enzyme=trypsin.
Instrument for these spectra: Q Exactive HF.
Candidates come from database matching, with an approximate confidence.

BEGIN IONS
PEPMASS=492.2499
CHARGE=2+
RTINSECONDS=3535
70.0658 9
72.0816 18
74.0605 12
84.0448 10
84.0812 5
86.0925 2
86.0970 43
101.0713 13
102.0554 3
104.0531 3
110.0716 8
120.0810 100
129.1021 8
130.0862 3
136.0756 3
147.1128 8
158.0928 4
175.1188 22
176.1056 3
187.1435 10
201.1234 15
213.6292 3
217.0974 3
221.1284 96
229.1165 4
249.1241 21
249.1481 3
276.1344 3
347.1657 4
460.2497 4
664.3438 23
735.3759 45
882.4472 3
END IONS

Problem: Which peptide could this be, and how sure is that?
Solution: TFAGFLGDR (0.99)

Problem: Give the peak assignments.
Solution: 175.1188 y1; 347.1657 y3; 460.2497 y4; 664.3438 y6; 735.3759 y7; 882.4472 y8; 249.1241 b2; 158.0928 y1-17; 74.0605 a1; 221.1284 a2; 276.1344 internal FAG; 86.0970 L/I immonium; 120.0810 F immonium

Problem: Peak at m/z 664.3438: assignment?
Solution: Ion: y6. m/z: 664.3438. Corresponds to the last 6 residues (GFLGDR), charge 1+.

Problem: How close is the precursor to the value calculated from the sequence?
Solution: Theory gives m/z 492.2509; the error is then -2.0 ppm.